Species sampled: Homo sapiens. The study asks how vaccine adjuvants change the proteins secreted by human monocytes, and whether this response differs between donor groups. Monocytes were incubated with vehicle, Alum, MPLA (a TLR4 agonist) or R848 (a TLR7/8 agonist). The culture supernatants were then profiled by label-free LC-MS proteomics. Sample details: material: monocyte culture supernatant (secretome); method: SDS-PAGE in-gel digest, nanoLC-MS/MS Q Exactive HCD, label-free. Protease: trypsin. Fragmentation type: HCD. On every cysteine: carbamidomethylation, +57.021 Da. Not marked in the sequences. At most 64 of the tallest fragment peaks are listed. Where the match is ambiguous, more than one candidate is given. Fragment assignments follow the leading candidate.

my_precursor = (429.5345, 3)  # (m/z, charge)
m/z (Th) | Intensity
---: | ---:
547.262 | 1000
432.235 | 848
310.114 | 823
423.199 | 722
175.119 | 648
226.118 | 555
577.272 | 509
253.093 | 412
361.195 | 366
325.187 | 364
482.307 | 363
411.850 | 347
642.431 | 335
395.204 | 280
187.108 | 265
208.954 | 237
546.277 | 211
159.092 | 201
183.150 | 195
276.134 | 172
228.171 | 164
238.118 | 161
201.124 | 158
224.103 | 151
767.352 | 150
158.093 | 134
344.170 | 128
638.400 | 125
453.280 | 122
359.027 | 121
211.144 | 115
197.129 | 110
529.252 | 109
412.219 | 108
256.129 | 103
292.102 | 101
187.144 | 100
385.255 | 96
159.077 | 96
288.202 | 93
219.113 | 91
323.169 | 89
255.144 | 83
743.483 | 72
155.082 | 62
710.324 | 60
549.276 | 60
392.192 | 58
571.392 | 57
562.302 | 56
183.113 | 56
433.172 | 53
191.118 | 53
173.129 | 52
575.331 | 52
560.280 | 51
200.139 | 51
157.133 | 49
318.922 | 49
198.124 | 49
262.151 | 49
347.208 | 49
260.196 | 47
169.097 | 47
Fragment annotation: y4 at 547.262 | y3 at 432.235 | b3 at 310.114 | b4 at 423.199 | y1 at 175.119 | b6 at 577.272 | b2 at 253.093 | y2 at 361.195 | GLPG internal at 325.187 | a4 at 395.204 | immonium W at 159.092 | LP-CO internal at 183.150 | y6 at 767.352 | y1-NH3 at 158.093 | y2-NH3 at 344.170 | LP internal at 211.144 | y4-H2O at 529.252 | b3-H2O at 292.102 | PG internal at 155.082 | y5 at 710.324 | a6 at 549.276 | PGYN[Deamidated] internal at 433.172
Peptide matches:
#1 DHGLPGYN[Deamidated]AWR [0.99]
Mods: deamidation on N8
Chemical formula: C58H79N17O17
Theoretical neutral mass: 1285.5840 Da
Precursor error: -1.8 ppm
Observed mass: 1285.582 Da